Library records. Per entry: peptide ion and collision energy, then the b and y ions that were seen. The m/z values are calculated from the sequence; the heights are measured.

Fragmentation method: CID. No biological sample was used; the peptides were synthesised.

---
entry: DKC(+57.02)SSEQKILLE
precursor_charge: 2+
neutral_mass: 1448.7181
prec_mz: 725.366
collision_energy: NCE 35
ms2:
- mz: 244.129
  intensity: 0.03
  ion: "b2"
- mz: 261.145
  intensity: 0.09
  ion: "y2"
- mz: 374.229
  intensity: 0.04
  ion: "y3"
- mz: 404.160
  intensity: 0.07
  ion: "b3"
- mz: 482.214
  intensity: 0.01
  ion: "b8++"
- mz: 487.313
  intensity: 0.02
  ion: "y4"
- mz: 491.192
  intensity: 0.06
  ion: "b4"
- mz: 523.790
  intensity: 0.01
  ion: "y9++"
- mz: 538.756
  intensity: 0.10
  ion: "b9++"
- mz: 578.224
  intensity: 0.14
  ion: "b5"
- mz: 595.298
  intensity: 0.54
  ion: "b10++"
- mz: 603.805
  intensity: 0.02
  ion: "y10++"
- mz: 615.408
  intensity: 0.07
  ion: "y5"
- mz: 651.840
  intensity: 1.00
  ion: "b11++"
- mz: 667.853
  intensity: 0.28
  ion: "y11++"
- mz: 707.266
  intensity: 0.29
  ion: "b6"
- mz: 743.466
  intensity: 0.05
  ion: "y6"
- mz: 835.325
  intensity: 0.17
  ion: "b7"
- mz: 872.509
  intensity: 0.04
  ion: "y7"
- mz: 959.541
  intensity: 0.06
  ion: "y8"
- mz: 963.420
  intensity: 0.13
  ion: "b8"
- mz: 1046.573
  intensity: 0.11
  ion: "y9"
- mz: 1076.504
  intensity: 0.26
  ion: "b9"
- mz: 1189.588
  intensity: 0.32
  ion: "b10"
- mz: 1206.604
  intensity: 0.14
  ion: "y10"
- mz: 1302.672
  intensity: 0.02
  ion: "b11"

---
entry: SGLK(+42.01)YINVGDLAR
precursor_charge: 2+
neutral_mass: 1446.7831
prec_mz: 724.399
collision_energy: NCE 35
ms2:
- mz: 246.156
  intensity: 0.03
  ion: "y2"
- mz: 258.145
  intensity: 0.05
  ion: "b3"
- mz: 359.240
  intensity: 0.09
  ion: "y3"
- mz: 428.250
  intensity: 0.27
  ion: "b4"
- mz: 429.246
  intensity: 0.01
  ion: "y8++"
- mz: 474.267
  intensity: 0.13
  ion: "y4"
- mz: 531.289
  intensity: 0.60
  ion: "y5"
- mz: 591.314
  intensity: 0.28
  ion: "b5"
- mz: 595.830
  intensity: 0.30
  ion: "y10++"
- mz: 630.357
  intensity: 0.20
  ion: "y6"
- mz: 652.372
  intensity: 0.12
  ion: "y11++"
- mz: 704.398
  intensity: 0.35
  ion: "b6"
- mz: 744.400
  intensity: 0.72
  ion: "y7"
- mz: 818.441
  intensity: 0.07
  ion: "b7"
- mz: 857.484
  intensity: 0.66
  ion: "y8"
- mz: 917.509
  intensity: 0.32
  ion: "b8"
- mz: 974.531
  intensity: 0.07
  ion: "b9"
- mz: 1020.547
  intensity: 1.00
  ion: "y9"
- mz: 1089.557
  intensity: 0.05
  ion: "b10"
- mz: 1190.653
  intensity: 0.08
  ion: "y10"
- mz: 1202.642
  intensity: 0.05
  ion: "b11"
- mz: 1273.679
  intensity: 0.08
  ion: "b12"

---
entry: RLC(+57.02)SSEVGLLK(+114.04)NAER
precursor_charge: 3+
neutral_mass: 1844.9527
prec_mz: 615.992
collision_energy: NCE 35
ms2:
- mz: 175.119
  intensity: 0.03
  ion: "y1"
- mz: 270.192
  intensity: 0.02
  ion: "b2"
- mz: 304.162
  intensity: 0.16
  ion: "y2"
- mz: 366.193
  intensity: 0.17
  ion: "y5++"
- mz: 367.169
  intensity: 0.02
  ion: "b6++"
- mz: 375.199
  intensity: 0.17
  ion: "y3"
- mz: 416.703
  intensity: 0.04
  ion: "b7++"
- mz: 422.735
  intensity: 0.44
  ion: "y6++"
- mz: 430.223
  intensity: 0.06
  ion: "b3"
- mz: 445.213
  intensity: 0.25
  ion: "b8++"
- mz: 479.277
  intensity: 0.21
  ion: "y7++"
- mz: 489.242
  intensity: 0.79
  ion: "y4"
- mz: 501.755
  intensity: 0.25
  ion: "b9++"
- mz: 507.788
  intensity: 0.28
  ion: "y8++"
- mz: 517.255
  intensity: 0.05
  ion: "b4"
- mz: 557.322
  intensity: 0.30
  ion: "y9++"
- mz: 558.298
  intensity: 0.20
  ion: "b10++"
- mz: 604.287
  intensity: 0.24
  ion: "b5"
- mz: 665.360
  intensity: 0.01
  ion: "y11++"
- mz: 679.366
  intensity: 0.14
  ion: "b11++"
- mz: 708.876
  intensity: 0.01
  ion: "y12++"
- mz: 731.379
  intensity: 1.00
  ion: "y5"
- mz: 733.330
  intensity: 0.59
  ion: "b6"
- mz: 736.388
  intensity: 0.07
  ion: "b12++"
- mz: 771.906
  intensity: 0.14
  ion: "b13++"
- mz: 788.891
  intensity: 0.01
  ion: "y13++"
- mz: 832.398
  intensity: 0.42
  ion: "b7"
- mz: 836.428
  intensity: 0.18
  ion: "b14++"
- mz: 844.464
  intensity: 0.53
  ion: "y6"
- mz: 845.433
  intensity: 0.22
  ion: "y14++"
- mz: 889.420
  intensity: 0.59
  ion: "b8"
- mz: 957.548
  intensity: 0.07
  ion: "y7"
- mz: 1002.504
  intensity: 0.56
  ion: "b9"
- mz: 1014.569
  intensity: 0.15
  ion: "y8"
- mz: 1113.637
  intensity: 0.01
  ion: "y9"
- mz: 1115.588
  intensity: 0.22
  ion: "b10"

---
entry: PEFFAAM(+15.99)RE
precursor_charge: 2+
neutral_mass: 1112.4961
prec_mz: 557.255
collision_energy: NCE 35
ms2:
- mz: 227.103
  intensity: 0.40
  ion: "b2"
- mz: 304.162
  intensity: 0.06
  ion: "y2"
- mz: 370.673
  intensity: 0.01
  ion: "y6++"
- mz: 374.171
  intensity: 0.30
  ion: "b3"
- mz: 444.208
  intensity: 0.06
  ion: "y7++"
- mz: 451.197
  intensity: 0.13
  ion: "y3"
- mz: 483.729
  intensity: 0.31
  ion: "b8++"
- mz: 508.729
  intensity: 0.02
  ion: "y8++"
- mz: 521.239
  intensity: 0.16
  ion: "b4"
- mz: 522.234
  intensity: 0.41
  ion: "y4"
- mz: 592.277
  intensity: 0.12
  ion: "b5"
- mz: 593.271
  intensity: 0.51
  ion: "y5"
- mz: 663.314
  intensity: 0.07
  ion: "b6"
- mz: 740.340
  intensity: 0.51
  ion: "y6"
- mz: 810.349
  intensity: 0.04
  ion: "b7"
- mz: 887.408
  intensity: 1.00
  ion: "y7"
- mz: 1016.451
  intensity: 0.09
  ion: "y8"

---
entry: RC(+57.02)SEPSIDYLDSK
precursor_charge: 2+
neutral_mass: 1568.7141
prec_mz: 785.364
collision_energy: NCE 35
ms2:
- mz: 234.145
  intensity: 0.13
  ion: "y2"
- mz: 349.172
  intensity: 0.12
  ion: "y3"
- mz: 404.171
  intensity: 0.03
  ion: "b3"
- mz: 462.256
  intensity: 0.08
  ion: "y4"
- mz: 473.208
  intensity: 0.02
  ion: "b8++"
- mz: 533.214
  intensity: 0.33
  ion: "b4"
- mz: 554.740
  intensity: 0.04
  ion: "b9++"
- mz: 611.282
  intensity: 0.03
  ion: "b10++"
- mz: 625.319
  intensity: 0.59
  ion: "y5"
- mz: 630.266
  intensity: 0.02
  ion: "b5"
- mz: 712.312
  intensity: 0.01
  ion: "b12++"
- mz: 717.298
  intensity: 0.06
  ion: "b6"
- mz: 740.346
  intensity: 0.20
  ion: "y6"
- mz: 830.383
  intensity: 0.17
  ion: "b7"
- mz: 853.430
  intensity: 0.02
  ion: "y7"
- mz: 940.462
  intensity: 0.01
  ion: "y8"
- mz: 945.409
  intensity: 1.00
  ion: "b8"
- mz: 1037.515
  intensity: 0.29
  ion: "y9"
- mz: 1108.473
  intensity: 0.22
  ion: "b9"
- mz: 1166.558
  intensity: 0.01
  ion: "y10"
- mz: 1221.557
  intensity: 0.27
  ion: "b10"
- mz: 1253.590
  intensity: 0.02
  ion: "y11"
- mz: 1336.584
  intensity: 0.84
  ion: "b11"
- mz: 1413.620
  intensity: 0.02
  ion: "y12"
- mz: 1423.616
  intensity: 0.11
  ion: "b12"

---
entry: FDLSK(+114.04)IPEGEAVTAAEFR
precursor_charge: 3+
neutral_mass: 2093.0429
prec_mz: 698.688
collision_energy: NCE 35
ms2:
- mz: 263.103
  intensity: 0.04
  ion: "b2"
- mz: 322.187
  intensity: 0.25
  ion: "y2"
- mz: 347.680
  intensity: 0.04
  ion: "y6++"
- mz: 376.187
  intensity: 0.03
  ion: "b3"
- mz: 397.214
  intensity: 0.02
  ion: "y7++"
- mz: 451.230
  intensity: 0.16
  ion: "y3"
- mz: 463.219
  intensity: 0.03
  ion: "b4"
- mz: 522.267
  intensity: 0.48
  ion: "y4"
- mz: 525.764
  intensity: 0.03
  ion: "y10++"
- mz: 551.282
  intensity: 0.01
  ion: "b9++"
- mz: 593.304
  intensity: 0.46
  ion: "y5"
- mz: 615.804
  intensity: 0.04
  ion: "b10++"
- mz: 638.812
  intensity: 1.00
  ion: "y12++"
- mz: 651.322
  intensity: 0.13
  ion: "b11++"
- mz: 694.352
  intensity: 0.05
  ion: "y6"
- mz: 705.357
  intensity: 0.09
  ion: "b5"
- mz: 751.380
  intensity: 0.07
  ion: "b13++"
- mz: 786.899
  intensity: 0.09
  ion: "b14++"
- mz: 793.420
  intensity: 0.25
  ion: "y7"
- mz: 816.423
  intensity: 0.05
  ion: "y14++"
- mz: 818.441
  intensity: 0.64
  ion: "b6"
- mz: 822.417
  intensity: 0.08
  ion: "b15++"
- mz: 859.939
  intensity: 0.15
  ion: "y15++"
- mz: 864.457
  intensity: 0.10
  ion: "y8"
- mz: 886.939
  intensity: 0.07
  ion: "b16++"
- mz: 915.493
  intensity: 0.02
  ion: "b7"
- mz: 916.481
  intensity: 0.27
  ion: "y16++"
- mz: 960.473
  intensity: 0.03
  ion: "b17++"
- mz: 973.995
  intensity: 0.03
  ion: "y17++"
- mz: 993.500
  intensity: 0.01
  ion: "y9"
- mz: 1044.536
  intensity: 0.02
  ion: "b8"
- mz: 1050.521
  intensity: 0.03
  ion: "y10"
- mz: 1179.564
  intensity: 0.01
  ion: "y11"
- mz: 1230.600
  intensity: 0.02
  ion: "b10"
- mz: 1276.617
  intensity: 0.02
  ion: "y12"
- mz: 1301.637
  intensity: 0.02
  ion: "b11"
- mz: 1400.706
  intensity: 0.01
  ion: "b12"

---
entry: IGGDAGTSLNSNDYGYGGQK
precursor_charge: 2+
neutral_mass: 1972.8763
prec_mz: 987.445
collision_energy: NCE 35
ms2:
- mz: 332.193
  intensity: 0.04
  ion: "y3"
- mz: 343.161
  intensity: 0.06
  ion: "b4"
- mz: 389.214
  intensity: 0.20
  ion: "y4"
- mz: 414.198
  intensity: 0.04
  ion: "b5"
- mz: 471.220
  intensity: 0.04
  ion: "b6"
- mz: 552.278
  intensity: 0.11
  ion: "y5"
- mz: 572.267
  intensity: 0.06
  ion: "b7"
- mz: 601.757
  intensity: 0.06
  ion: "y11++"
- mz: 609.299
  intensity: 0.33
  ion: "y6"
- mz: 658.299
  intensity: 0.02
  ion: "y12++"
- mz: 659.299
  intensity: 0.07
  ion: "b8"
- mz: 752.339
  intensity: 0.12
  ion: "y14++"
- mz: 772.362
  intensity: 0.51
  ion: "y7"
- mz: 780.850
  intensity: 0.05
  ion: "y15++"
- mz: 816.368
  intensity: 0.20
  ion: "y16++"
- mz: 873.882
  intensity: 0.08
  ion: "y17++"
- mz: 886.427
  intensity: 0.18
  ion: "b10"
- mz: 887.389
  intensity: 0.31
  ion: "y8"
- mz: 902.393
  intensity: 0.25
  ion: "y18++"
- mz: 930.903
  intensity: 0.12
  ion: "y19++"
- mz: 973.458
  intensity: 0.12
  ion: "b11"
- mz: 1001.432
  intensity: 0.19
  ion: "y9"
- mz: 1087.501
  intensity: 0.06
  ion: "b12"
- mz: 1088.464
  intensity: 0.54
  ion: "y10"
- mz: 1202.507
  intensity: 1.00
  ion: "y11"
- mz: 1315.591
  intensity: 0.32
  ion: "y12"
- mz: 1365.592
  intensity: 0.06
  ion: "b14"
- mz: 1402.623
  intensity: 0.52
  ion: "y13"
- mz: 1422.613
  intensity: 0.01
  ion: "b15"
- mz: 1503.671
  intensity: 0.17
  ion: "y14"
- mz: 1560.693
  intensity: 0.26
  ion: "y15"
- mz: 1585.677
  intensity: 0.06
  ion: "b16"
- mz: 1631.730
  intensity: 0.06
  ion: "y16"
- mz: 1642.698
  intensity: 0.02
  ion: "b17"
- mz: 1827.778
  intensity: 0.04
  ion: "b19"

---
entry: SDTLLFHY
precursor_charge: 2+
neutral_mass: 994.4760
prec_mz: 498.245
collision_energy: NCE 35
ms2:
- mz: 182.081
  intensity: 0.16
  ion: "y1"
- mz: 203.066
  intensity: 0.22
  ion: "b2"
- mz: 304.114
  intensity: 0.19
  ion: "b3"
- mz: 319.140
  intensity: 0.25
  ion: "y2"
- mz: 397.216
  intensity: 0.15
  ion: "y6++"
- mz: 407.708
  intensity: 0.10
  ion: "b7++"
- mz: 417.198
  intensity: 0.27
  ion: "b4"
- mz: 454.729
  intensity: 0.02
  ion: "y7++"
- mz: 466.208
  intensity: 0.91
  ion: "y3"
- mz: 530.282
  intensity: 0.44
  ion: "b5"
- mz: 579.293
  intensity: 1.00
  ion: "y4"
- mz: 677.350
  intensity: 0.20
  ion: "b6"
- mz: 692.377
  intensity: 0.31
  ion: "y5"
- mz: 793.424
  intensity: 0.53
  ion: "y6"
- mz: 814.409
  intensity: 0.27
  ion: "b7"

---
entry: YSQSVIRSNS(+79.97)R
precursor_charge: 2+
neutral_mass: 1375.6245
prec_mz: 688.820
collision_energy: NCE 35
ms2:
- mz: 251.103
  intensity: 0.01
  ion: "b2"
- mz: 342.117
  intensity: 0.17
  ion: "y2"
- mz: 350.150
  intensity: 0.02
  ion: "y5++"
- mz: 379.161
  intensity: 0.15
  ion: "b3"
- mz: 417.727
  intensity: 0.15
  ion: "b7++"
- mz: 456.160
  intensity: 0.30
  ion: "y3"
- mz: 461.243
  intensity: 0.13
  ion: "b8++"
- mz: 466.193
  intensity: 0.08
  ion: "b4"
- mz: 499.743
  intensity: 0.48
  ion: "y8++"
- mz: 518.265
  intensity: 0.08
  ion: "b9++"
- mz: 543.192
  intensity: 1.00
  ion: "y4"
- mz: 563.772
  intensity: 0.46
  ion: "y9++"
- mz: 565.262
  intensity: 0.14
  ion: "b5"
- mz: 601.764
  intensity: 0.67
  ion: "b10++"
- mz: 607.288
  intensity: 0.84
  ion: "y10++"
- mz: 678.346
  intensity: 0.10
  ion: "b6"
- mz: 699.293
  intensity: 0.57
  ion: "y5"
- mz: 812.377
  intensity: 1.00
  ion: "y6"
- mz: 834.447
  intensity: 0.88
  ion: "b7"
- mz: 911.446
  intensity: 0.26
  ion: "y7"
- mz: 921.479
  intensity: 0.18
  ion: "b8"
- mz: 998.478
  intensity: 0.28
  ion: "y8"
- mz: 1035.522
  intensity: 0.62
  ion: "b9"
- mz: 1126.536
  intensity: 0.02
  ion: "y9"
- mz: 1202.520
  intensity: 0.24
  ion: "b10"
- mz: 1213.568
  intensity: 0.08
  ion: "y10"

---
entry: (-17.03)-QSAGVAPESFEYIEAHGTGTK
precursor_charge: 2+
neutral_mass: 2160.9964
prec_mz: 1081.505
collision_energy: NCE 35
ms2:
- mz: 327.130
  intensity: 0.09
  ion: "b4"
- mz: 406.230
  intensity: 0.02
  ion: "y4"
- mz: 426.198
  intensity: 0.24
  ion: "b5"
- mz: 463.251
  intensity: 0.14
  ion: "y5"
- mz: 497.235
  intensity: 0.16
  ion: "b6"
- mz: 594.288
  intensity: 0.01
  ion: "b7"
- mz: 600.310
  intensity: 0.14
  ion: "y6"
- mz: 671.347
  intensity: 0.21
  ion: "y7"
- mz: 720.344
  intensity: 0.04
  ion: "y13++"
- mz: 723.331
  intensity: 0.03
  ion: "b8"
- mz: 784.865
  intensity: 0.02
  ion: "y14++"
- mz: 800.390
  intensity: 0.31
  ion: "y8"
- mz: 810.363
  intensity: 0.01
  ion: "b9"
- mz: 833.391
  intensity: 1.00
  ion: "y15++"
- mz: 868.910
  intensity: 0.66
  ion: "y16++"
- mz: 913.474
  intensity: 0.22
  ion: "y9"
- mz: 918.444
  intensity: 0.04
  ion: "y17++"
- mz: 946.955
  intensity: 0.10
  ion: "y18++"
- mz: 982.473
  intensity: 0.05
  ion: "y19++"
- mz: 1086.474
  intensity: 0.02
  ion: "b11"
- mz: 1205.580
  intensity: 0.23
  ion: "y11"
- mz: 1249.537
  intensity: 0.03
  ion: "b12"
- mz: 1352.648
  intensity: 0.15
  ion: "y12"
- mz: 1362.621
  intensity: 0.02
  ion: "b13"
- mz: 1439.680
  intensity: 0.20
  ion: "y13"
- mz: 1568.723
  intensity: 0.03
  ion: "y14"
- mz: 1665.776
  intensity: 0.67
  ion: "y15"
- mz: 1699.760
  intensity: 0.05
  ion: "b16"
- mz: 1736.813
  intensity: 0.12
  ion: "y16"
- mz: 1857.829
  intensity: 0.02
  ion: "b18"

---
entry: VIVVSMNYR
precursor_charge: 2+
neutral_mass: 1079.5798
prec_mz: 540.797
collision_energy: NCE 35
ms2:
- mz: 175.119
  intensity: 0.03
  ion: "y1"
- mz: 213.160
  intensity: 0.37
  ion: "b2"
- mz: 312.228
  intensity: 0.31
  ion: "b3"
- mz: 338.182
  intensity: 0.04
  ion: "y2"
- mz: 385.187
  intensity: 0.02
  ion: "y6++"
- mz: 411.297
  intensity: 0.25
  ion: "b4"
- mz: 434.721
  intensity: 0.19
  ion: "y7++"
- mz: 452.225
  intensity: 0.10
  ion: "y3"
- mz: 491.263
  intensity: 0.03
  ion: "y8++"
- mz: 498.329
  intensity: 0.13
  ion: "b5"
- mz: 583.266
  intensity: 0.19
  ion: "y4"
- mz: 629.369
  intensity: 0.03
  ion: "b6"
- mz: 670.298
  intensity: 0.66
  ion: "y5"
- mz: 743.412
  intensity: 0.03
  ion: "b7"
- mz: 769.366
  intensity: 0.55
  ion: "y6"
- mz: 868.435
  intensity: 1.00
  ion: "y7"
- mz: 906.475
  intensity: 0.03
  ion: "b8"

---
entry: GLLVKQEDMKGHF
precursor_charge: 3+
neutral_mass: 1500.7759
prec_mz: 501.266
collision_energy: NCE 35
ms2:
- mz: 166.086
  intensity: 0.08
  ion: "y1"
- mz: 171.113
  intensity: 0.11
  ion: "b2"
- mz: 244.634
  intensity: 0.03
  ion: "y4++"
- mz: 284.197
  intensity: 0.16
  ion: "b3"
- mz: 303.145
  intensity: 0.04
  ion: "y2"
- mz: 310.155
  intensity: 1.00
  ion: "y5++"
- mz: 360.167
  intensity: 0.11
  ion: "y3"
- mz: 367.668
  intensity: 0.11
  ion: "y6++"
- mz: 383.265
  intensity: 0.14
  ion: "b4"
- mz: 384.734
  intensity: 0.08
  ion: "b7++"
- mz: 432.189
  intensity: 0.05
  ion: "y7++"
- mz: 442.248
  intensity: 0.05
  ion: "b8++"
- mz: 488.262
  intensity: 0.22
  ion: "y4"
- mz: 511.360
  intensity: 0.01
  ion: "b5"
- mz: 560.266
  intensity: 0.47
  ion: "y9++"
- mz: 571.816
  intensity: 0.03
  ion: "b10++"
- mz: 600.326
  intensity: 0.14
  ion: "b11++"
- mz: 609.800
  intensity: 0.66
  ion: "y10++"
- mz: 619.302
  intensity: 0.12
  ion: "y5"
- mz: 639.419
  intensity: 0.04
  ion: "b6"
- mz: 666.342
  intensity: 0.90
  ion: "y11++"
- mz: 668.856
  intensity: 0.38
  ion: "b12++"
- mz: 722.884
  intensity: 0.03
  ion: "y12++"
- mz: 734.329
  intensity: 0.05
  ion: "y6"
- mz: 768.461
  intensity: 0.08
  ion: "b7"
- mz: 863.372
  intensity: 0.05
  ion: "y7"
- mz: 883.488
  intensity: 0.37
  ion: "b8"
- mz: 991.430
  intensity: 0.07
  ion: "y8"